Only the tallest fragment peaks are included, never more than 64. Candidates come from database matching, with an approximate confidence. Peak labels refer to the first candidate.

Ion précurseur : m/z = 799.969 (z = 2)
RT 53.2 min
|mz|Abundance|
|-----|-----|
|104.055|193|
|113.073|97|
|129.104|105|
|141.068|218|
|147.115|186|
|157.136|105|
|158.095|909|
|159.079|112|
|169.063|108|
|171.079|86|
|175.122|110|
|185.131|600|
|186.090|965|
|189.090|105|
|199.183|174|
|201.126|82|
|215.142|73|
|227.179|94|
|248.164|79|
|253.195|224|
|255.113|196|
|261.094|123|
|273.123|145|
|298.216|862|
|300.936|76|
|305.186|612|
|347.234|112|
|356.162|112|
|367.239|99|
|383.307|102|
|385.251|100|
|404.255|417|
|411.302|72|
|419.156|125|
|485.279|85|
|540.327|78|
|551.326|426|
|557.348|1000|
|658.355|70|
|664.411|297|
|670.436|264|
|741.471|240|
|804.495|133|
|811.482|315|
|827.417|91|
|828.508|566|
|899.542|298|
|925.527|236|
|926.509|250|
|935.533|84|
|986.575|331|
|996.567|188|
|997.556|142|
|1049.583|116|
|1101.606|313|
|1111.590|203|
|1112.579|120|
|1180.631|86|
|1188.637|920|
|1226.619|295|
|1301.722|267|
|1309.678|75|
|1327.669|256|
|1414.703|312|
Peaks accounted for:
175.122: y1
557.348: y5
670.436: y6
741.471: y7
828.508: y8
899.542: y9
986.575: y10
1101.606: y11
1188.637: y12
1301.722: y13
185.131: b2
298.216: b3
411.302: b4
158.095: y1-NH3
540.327: y5-NH3
811.482: y8-NH3
485.279: y10-NH3 2+
157.136: a2
383.307: a4
141.068: int SA-H2O
159.079: int SA
199.183: int II-CO
201.126: int IS
215.142: int TI
227.179: int II
385.251: int AIIS
Match: IAIISDSASAIPATIR
ID confidence: 0.99
PTMs: none
Molecular formula: C70H123N19O23
Share of listed intensity explained: 52%
Cleavages seen: 11 of 15
Neutral mass: 1597.923 Da
Residues whose order the peaks leave open: I1-A2, P12-I15
Looks chimeric with: NASTDDANFLFVGTK (2+), giving y1 147.115, b2 186.090, y2 248.164, b3 273.123, y3 305.186, y4 404.255, y5 551.326, y6 664.411, y8 925.527, y9 996.567, y10 1111.590, y11 1226.619, y12 1327.669, y13 1414.703

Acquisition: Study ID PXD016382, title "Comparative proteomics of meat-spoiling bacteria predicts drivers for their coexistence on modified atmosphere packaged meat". Sample conditions: material: bacterial cells; medium: meat simulation medium; time: exponential growth phase. The protein sample was treated with trypsin for digestion. Mass spectrometer Q Exactive HF-X, fragmentation HCD.